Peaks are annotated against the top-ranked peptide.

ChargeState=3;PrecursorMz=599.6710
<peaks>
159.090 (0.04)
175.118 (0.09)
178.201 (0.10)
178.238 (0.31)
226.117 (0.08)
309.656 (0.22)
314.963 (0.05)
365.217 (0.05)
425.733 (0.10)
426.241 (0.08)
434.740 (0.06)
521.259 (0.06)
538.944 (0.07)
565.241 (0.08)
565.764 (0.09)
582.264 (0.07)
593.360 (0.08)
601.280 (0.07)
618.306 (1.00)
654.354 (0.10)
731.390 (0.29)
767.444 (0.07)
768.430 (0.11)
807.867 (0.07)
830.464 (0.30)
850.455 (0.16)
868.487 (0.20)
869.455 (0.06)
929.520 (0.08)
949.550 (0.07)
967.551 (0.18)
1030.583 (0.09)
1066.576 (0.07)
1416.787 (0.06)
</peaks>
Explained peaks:
175.118	y1 +R
521.259	y4 +QSM
618.306	y5 +P
309.656	y5²⁺
731.390	y6 +L
830.464	y7 +V
929.520	y8 +V
1030.583	y9 +T
426.241	b4
654.354	b6 +DL
767.444	b7 +L
868.487	b8 +T
434.740	b8²⁺
967.551	b9 +V
601.280	y5-NH3
850.455	b8-H2O
425.733	b8-H2O²⁺
949.550	b9-H2O
Proposed peptide: AEKPDLLTVVLPQSMR, secure
PTMs: none | Theoretical neutral mass: 1795.9866 Da | Precursor error: +2.5 ppm | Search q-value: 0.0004 | From protein: Uncharacterized protein (I4F81_001924, A0ACC3BNE2) | Position in protein: 254-269 | Residues whose order the peaks leave open: A1-P4, D5-L6, Q13-M15

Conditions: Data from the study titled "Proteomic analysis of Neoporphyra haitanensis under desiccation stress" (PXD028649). Sample source (organism): Pyropia haitanensis. Sample details: material: thalli; treatment: desiccation to 5% relative water content. Protease for the digest: trypsin. The instrument in this experiment was Orbitrap Fusion Lumos; ions were fragmented by HCD.